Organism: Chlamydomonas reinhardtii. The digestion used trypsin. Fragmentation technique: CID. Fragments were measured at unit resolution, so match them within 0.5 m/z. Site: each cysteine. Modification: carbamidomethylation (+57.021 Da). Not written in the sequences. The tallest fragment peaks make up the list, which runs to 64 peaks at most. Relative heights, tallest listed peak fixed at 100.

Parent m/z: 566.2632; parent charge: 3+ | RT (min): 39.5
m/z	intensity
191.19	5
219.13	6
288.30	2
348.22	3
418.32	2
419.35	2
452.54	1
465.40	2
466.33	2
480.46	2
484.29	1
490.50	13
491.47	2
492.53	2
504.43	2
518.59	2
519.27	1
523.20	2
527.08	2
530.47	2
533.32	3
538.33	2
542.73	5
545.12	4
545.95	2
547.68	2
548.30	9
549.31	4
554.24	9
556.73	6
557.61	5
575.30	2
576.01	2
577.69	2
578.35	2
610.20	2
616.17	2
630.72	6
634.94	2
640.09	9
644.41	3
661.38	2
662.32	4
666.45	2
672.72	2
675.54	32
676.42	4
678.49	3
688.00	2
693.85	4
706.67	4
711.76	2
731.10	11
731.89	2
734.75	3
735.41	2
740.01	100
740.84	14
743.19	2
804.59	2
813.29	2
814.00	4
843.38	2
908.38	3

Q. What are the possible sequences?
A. AFEAELKDMEEEQK
ID confidence: very high
Close rivals: none close

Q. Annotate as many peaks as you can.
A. a2 = 191.19 | b2 = 219.13 | b3 = 348.22 | y4 = 533.32 | b5 = 548.30 | b5 13C = 549.31 | y9 2+ = 575.30 | y10 2+ = 640.09 | y5 = 662.32 | y11 2+ = 675.54 | y12-H2O 2+ = 731.10 | y12 2+ = 740.01 | y13 2+ = 813.29 | y7 = 908.38

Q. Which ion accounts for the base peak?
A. m/z 740.01 is y12 2+: the last 12 residues (EAELKDMEEEQK), charge 2+.

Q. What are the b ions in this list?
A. b2, b3 and b5.

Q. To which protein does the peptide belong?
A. Proton pump-interactor 1 (CHLRE_03g194350v5, A0A2K3DYI3), residues 260 to 273.

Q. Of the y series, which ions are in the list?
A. y4, y5, y7, y9, y10, y11, y12 and y13.